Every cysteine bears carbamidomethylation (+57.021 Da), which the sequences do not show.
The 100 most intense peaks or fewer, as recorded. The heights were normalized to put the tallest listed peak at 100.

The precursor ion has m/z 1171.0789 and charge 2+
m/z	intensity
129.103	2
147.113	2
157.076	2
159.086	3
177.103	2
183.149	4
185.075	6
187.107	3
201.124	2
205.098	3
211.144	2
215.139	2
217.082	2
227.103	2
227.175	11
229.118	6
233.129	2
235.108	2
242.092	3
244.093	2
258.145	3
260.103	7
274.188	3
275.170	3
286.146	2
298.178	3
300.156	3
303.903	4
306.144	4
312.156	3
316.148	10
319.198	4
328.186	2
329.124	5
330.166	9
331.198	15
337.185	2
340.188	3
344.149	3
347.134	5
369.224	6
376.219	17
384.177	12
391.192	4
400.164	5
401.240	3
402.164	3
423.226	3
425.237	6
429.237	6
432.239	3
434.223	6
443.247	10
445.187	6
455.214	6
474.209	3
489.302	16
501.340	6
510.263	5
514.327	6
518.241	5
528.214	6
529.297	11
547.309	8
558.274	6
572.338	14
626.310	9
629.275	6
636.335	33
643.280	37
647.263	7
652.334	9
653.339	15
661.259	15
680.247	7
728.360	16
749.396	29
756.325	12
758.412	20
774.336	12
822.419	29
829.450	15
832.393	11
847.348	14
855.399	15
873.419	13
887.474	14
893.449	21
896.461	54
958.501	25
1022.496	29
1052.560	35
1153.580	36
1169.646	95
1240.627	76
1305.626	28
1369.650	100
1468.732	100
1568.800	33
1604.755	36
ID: W(ox)GSAGADIVVESTGVFTTLDTAK, 75%; or something else, 25%
Peak labels: y1-H2O 129.103, y1 147.113, y2-NH3 201.124, b2-H2O 242.092, internal GAD 244.093, internal TGV 258.145, b2 260.103, internal ADI 300.156, internal TLD-H2O 312.156, internal VES 316.148, y3 319.198, internal DIV 328.186, b3-H2O 329.124, internal TLD 330.166, b3 347.134, b4-H2O 400.164, y4 434.223, b6-H2O 528.214, y5-H2O 529.297, y5 547.309, b7 661.259, y7 749.396, b8-H2O 756.325, b8 774.336, b9-H2O 855.399, b9 873.419, y8 896.461, y10 1052.560, y12 1240.627, y14 1468.732

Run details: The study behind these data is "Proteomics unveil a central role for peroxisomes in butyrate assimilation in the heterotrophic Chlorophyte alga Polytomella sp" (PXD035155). Sample source (organism): Polytomella sp. SAG 198.80. Conditions of this sample: strain: SAG 198.80; material: cells; medium: HBP medium with butyrate (1 gC/L); time: exponential growth phase. Proteolysis was carried out with trypsin. Spectra from Q Exactive HF.